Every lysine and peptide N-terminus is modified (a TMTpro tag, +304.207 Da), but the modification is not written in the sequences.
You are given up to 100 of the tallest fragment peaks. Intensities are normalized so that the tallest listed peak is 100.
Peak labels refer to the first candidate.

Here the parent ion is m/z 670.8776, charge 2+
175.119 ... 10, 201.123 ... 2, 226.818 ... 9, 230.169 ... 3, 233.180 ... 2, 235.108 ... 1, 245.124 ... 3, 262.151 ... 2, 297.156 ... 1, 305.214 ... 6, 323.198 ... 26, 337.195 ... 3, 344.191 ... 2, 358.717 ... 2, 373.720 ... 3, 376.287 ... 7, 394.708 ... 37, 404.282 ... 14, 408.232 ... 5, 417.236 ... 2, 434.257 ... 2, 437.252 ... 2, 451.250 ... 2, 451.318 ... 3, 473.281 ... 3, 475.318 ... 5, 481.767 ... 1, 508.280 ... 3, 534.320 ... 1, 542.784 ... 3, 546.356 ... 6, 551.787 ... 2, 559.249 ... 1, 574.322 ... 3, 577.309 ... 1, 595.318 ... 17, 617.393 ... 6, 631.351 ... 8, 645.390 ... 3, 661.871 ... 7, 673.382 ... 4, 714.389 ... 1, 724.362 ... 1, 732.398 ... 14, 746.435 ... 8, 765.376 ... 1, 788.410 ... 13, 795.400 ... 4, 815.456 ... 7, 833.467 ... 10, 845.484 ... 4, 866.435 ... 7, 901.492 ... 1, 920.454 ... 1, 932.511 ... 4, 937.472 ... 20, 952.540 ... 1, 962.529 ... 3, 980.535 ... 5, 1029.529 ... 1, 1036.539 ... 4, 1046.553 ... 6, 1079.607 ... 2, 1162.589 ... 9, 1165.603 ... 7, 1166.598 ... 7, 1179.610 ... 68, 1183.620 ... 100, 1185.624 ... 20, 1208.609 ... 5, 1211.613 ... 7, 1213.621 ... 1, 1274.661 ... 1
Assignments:
- y1, 175.119
- y2, 262.151
- y5, 595.318
- y6, 724.362
- y7, 795.400
- y8, 866.435
- y9, 937.472
- b1, 404.282
- b2, 475.318
- b3, 546.356
- b4, 617.393
- b5, 746.435
- b6, 833.467
- b7, 980.535
- b8, 1079.607
- y2-17, 245.124
- y3-17, 344.191
- y5-18, 577.309
- y9-17, 920.454
- b6-18, 815.456
- b7-18, 962.529
- a1, 376.287
- a7, 952.540
- p-18(2+), 661.871
- tag ion, 305.214
Peptide: VAAAESFVSR (prob. 99%)
Elemental formula: C53[13C]7H98N14[15N]2O18; Calculated mass: 1339.7421 Da; Error: -1.0 ppm; Matched intensity: 28%; Bonds covered: 9 of 9; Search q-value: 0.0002; Taxon: Bdellovibrio bacteriovorus; Neutral mass: 1339.741 Da; Order taken from the database: none

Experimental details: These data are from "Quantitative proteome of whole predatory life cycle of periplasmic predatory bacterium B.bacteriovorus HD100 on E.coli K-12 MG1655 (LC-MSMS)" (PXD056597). Origin (species): Bdellovibrio bacteriovorus HD100. Sample conditions: strain: HD100 and K-12 MG1655; material: cell pellet; genotype: wild type; medium: Ca/HEPES buffer. The enzyme used for digestion was trypsin. The measurements were made on Orbitrap Fusion Lumos.